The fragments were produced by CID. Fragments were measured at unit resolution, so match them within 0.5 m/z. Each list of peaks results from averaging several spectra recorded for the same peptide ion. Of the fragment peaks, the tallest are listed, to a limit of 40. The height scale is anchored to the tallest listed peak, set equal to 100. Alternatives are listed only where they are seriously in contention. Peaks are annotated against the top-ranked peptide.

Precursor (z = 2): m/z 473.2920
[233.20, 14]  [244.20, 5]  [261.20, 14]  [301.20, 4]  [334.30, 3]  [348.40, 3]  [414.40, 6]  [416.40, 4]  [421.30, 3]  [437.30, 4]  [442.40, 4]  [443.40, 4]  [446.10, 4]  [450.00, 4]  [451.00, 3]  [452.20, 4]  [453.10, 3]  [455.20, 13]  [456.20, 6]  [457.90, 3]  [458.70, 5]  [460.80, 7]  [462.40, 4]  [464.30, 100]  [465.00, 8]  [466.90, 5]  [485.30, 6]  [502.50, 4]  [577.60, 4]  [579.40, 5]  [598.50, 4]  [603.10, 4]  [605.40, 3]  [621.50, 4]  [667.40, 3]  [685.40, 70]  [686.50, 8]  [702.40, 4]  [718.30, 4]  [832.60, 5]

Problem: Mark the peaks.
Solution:
y_2 244.20
y_4 414.40
y_5 485.30
y_6 598.50
y_7 685.40
y_8 832.60
b_2 261.20
b_3 348.40
b_7 702.40
y_7-H2O 667.40
a_2 233.20
p-H2O(2+) 464.30
y_7 13C 686.50

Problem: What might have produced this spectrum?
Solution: IFSLAGLPK
Confidence: firm

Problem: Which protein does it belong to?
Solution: PWWP domain-containing protein2 (pdp2, O94312), residues 406 to 414.